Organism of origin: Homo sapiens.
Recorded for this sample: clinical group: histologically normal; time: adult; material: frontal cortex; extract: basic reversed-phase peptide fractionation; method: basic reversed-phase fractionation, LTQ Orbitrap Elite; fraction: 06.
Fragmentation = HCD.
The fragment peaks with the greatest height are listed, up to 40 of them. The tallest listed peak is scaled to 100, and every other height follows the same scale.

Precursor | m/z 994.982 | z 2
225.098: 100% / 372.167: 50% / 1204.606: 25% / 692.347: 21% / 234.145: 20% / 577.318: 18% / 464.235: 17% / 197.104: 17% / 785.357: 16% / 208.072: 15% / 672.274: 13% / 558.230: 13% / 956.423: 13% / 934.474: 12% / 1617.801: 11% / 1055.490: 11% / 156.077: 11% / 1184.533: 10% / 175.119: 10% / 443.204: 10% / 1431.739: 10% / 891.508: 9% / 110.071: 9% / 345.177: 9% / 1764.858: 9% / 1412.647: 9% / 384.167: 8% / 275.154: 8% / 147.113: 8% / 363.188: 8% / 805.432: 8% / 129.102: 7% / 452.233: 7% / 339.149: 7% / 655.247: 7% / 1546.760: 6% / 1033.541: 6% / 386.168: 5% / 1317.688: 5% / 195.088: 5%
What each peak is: b2 = 225.098 | b3 = 372.167 | y11 = 1204.606 | y6 = 692.347 | y2 = 234.145 | y5 = 577.318 | y4 = 464.235 | a2 = 197.104 | b7 = 785.357 | b6 = 672.274 | b5 = 558.230 | b9 = 956.423 | y8 = 934.474 | y15 = 1617.801 | b10 = 1055.490 | b11 = 1184.533 | b4 = 443.204 | y13 = 1431.739 | immonium H = 110.071 | y3-H2O = 345.177 | y16 = 1764.858 | b13 = 1412.647 | y1 = 147.113 | y3 = 363.188 | y7 = 805.432 | y1-H2O = 129.102 | b6-NH3 = 655.247 | y14 = 1546.760 | y9 = 1033.541 | y12 = 1317.688
Proposed sequence: SHFADNLGNVEIDLTESK (very strong, 99%)
Bond coverage: 15 of 17; Protein: Contactin-associated protein-like 2 (CNTNAP2, Q9UHC6); Residues: 413-430; Protein's organism: Homo sapiens; Residues the ladder does not order: S1-H2, G8-N9